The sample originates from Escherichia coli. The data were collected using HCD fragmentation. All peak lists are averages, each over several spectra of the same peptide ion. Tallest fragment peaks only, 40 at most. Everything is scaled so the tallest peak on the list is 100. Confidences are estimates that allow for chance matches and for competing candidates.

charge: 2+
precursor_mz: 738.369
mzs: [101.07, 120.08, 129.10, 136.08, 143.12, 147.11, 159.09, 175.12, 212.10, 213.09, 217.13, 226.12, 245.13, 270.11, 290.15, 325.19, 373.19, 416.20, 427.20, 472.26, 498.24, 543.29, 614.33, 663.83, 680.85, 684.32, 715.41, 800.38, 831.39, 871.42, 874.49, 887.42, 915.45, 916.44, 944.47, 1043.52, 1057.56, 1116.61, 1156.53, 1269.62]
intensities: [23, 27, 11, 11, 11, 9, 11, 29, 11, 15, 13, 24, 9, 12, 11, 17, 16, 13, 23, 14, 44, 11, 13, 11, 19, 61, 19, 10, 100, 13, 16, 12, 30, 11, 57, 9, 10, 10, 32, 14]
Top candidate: N(deam)PM(ox)ELTDVADLLK (prob. 0.90)
PTMs: deamidation on N1 and oxidation on M3 | Elemental formula: C63H106N14O24S | Theoretical neutral mass: 1474.7225 Da | Intensity explained: 10%
Peak identities: {"y12²⁺": 680.85, "y8": 874.49, "b2": 213.09, "y1-H2O": 129.10, "y10": 1116.61, "y1": 147.11}